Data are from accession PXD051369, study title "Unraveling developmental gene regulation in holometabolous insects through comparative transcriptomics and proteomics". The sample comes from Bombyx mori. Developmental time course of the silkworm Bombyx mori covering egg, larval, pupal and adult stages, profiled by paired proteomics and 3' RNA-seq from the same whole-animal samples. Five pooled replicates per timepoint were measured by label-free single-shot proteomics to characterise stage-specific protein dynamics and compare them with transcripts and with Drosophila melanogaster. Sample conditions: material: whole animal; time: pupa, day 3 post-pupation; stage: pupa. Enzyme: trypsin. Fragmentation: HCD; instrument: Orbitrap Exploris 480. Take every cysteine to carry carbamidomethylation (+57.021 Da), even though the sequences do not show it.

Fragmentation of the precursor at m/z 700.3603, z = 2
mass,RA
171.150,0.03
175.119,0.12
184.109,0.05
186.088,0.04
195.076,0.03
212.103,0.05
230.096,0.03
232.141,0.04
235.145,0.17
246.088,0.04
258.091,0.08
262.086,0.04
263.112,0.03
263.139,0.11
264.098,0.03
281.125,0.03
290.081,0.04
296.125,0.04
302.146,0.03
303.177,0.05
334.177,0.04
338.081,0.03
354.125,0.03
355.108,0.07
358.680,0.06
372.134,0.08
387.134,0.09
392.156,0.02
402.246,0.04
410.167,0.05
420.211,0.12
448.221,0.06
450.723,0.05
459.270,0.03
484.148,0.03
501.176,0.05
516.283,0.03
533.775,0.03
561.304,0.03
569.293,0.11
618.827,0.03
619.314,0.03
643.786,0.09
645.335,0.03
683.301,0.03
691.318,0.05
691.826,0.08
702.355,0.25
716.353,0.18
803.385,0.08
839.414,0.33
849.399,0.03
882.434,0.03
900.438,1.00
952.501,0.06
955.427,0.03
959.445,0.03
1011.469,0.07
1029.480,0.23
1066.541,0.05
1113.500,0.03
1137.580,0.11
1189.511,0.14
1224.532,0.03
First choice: YVANIHGNEAVGR, 0.99
Mods: none
Precursor error: +4.0 ppm
Backbone bonds with an ion: 10 of 12
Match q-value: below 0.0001
Annotation:
y1: 175.119
y2: 232.141
a2: 235.145
b2: 263.139
b3: 334.177
y4: 402.246
y8++: 420.211
b4: 448.221
y10++: 533.775
b5: 561.304
y11++: 569.293
y12++: 618.827
y6: 645.335
y7: 702.355
y8: 839.414
y9: 952.501
y10: 1066.541
y11: 1137.580
Looks chimeric with: NPCEPSPCGVGAR [z=2] - b2 212.103, y3 303.177, b3 372.134, y5 459.270, b4 501.176, y7 716.353, y8 803.385, y9 900.438, y10 1029.480, y11 1189.511